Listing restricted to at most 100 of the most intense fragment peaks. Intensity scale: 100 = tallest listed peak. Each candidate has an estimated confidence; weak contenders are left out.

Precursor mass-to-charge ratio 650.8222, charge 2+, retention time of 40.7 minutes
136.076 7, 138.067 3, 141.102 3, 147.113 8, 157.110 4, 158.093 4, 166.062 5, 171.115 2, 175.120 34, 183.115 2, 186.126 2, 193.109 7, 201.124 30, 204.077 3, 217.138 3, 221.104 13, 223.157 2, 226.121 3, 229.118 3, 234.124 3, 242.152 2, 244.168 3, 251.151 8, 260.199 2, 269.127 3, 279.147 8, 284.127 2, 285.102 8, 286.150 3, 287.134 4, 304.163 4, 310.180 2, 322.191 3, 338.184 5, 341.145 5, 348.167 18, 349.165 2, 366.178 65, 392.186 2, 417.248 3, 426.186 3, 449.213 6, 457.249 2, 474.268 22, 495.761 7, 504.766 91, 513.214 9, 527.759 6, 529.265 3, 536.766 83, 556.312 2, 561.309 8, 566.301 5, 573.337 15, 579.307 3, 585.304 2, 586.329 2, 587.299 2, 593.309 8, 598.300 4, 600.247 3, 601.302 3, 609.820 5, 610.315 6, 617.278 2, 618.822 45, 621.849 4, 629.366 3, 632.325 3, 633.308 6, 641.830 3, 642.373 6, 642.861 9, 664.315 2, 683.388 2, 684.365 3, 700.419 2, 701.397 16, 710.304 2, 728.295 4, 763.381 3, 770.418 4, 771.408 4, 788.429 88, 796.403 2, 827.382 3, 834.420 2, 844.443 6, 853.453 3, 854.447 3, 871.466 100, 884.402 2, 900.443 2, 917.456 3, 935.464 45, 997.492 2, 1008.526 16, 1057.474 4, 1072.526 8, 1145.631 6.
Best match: DIHM[Oxidation]SQVGLER (almost certain)
PTMs: oxidation on M4 | Chemical formula: C53H89N17O19S | Precursor mass error: +4.4 ppm | Bond coverage: 10 of 10 | Measured neutral mass: 1299.630 Da | Stretches of unproven order: none
Ion assignments:
871.466  y8-CH4SO
504.766  y9-CH4SO²⁺
788.429  y7
536.766  y9²⁺
366.178  b3
935.464  y8
618.822  parent-CH4SO²⁺
175.120  y1
201.124  a2
474.268  y4
348.167  b3-H2O
701.397  y6
1008.526  y9-CH4SO
573.337  y5
513.214  b4
285.102  HM[Oxidation] internal
251.151  IH internal
561.309  y10-CH4SO²⁺
1072.526  y9
593.309  y10²⁺
527.759  y9-H2O²⁺
449.213  b4-CH4SO
338.184  a3
304.163  y2
157.110  y1-H2O
287.134  y2-NH3
771.408  y7-NH3
770.418  y7-H2O
158.093  y1-NH3
229.118  b2
600.247  b5
286.150  y2-H2O
763.381  b7-CH4SO
684.365  y6-NH3
917.456  y8-H2O
827.382  b7
417.248  y3
171.115  GL internal
223.157  IH-CO internal
884.402  b8
683.388  y6-H2O
556.312  y5-NH3

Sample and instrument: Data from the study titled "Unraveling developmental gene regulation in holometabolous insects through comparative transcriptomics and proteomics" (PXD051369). Species: Bombyx mori. Digestion enzyme: trypsin. For these measurements the instrument was Orbitrap Exploris 480 and fragmentation was done by HCD.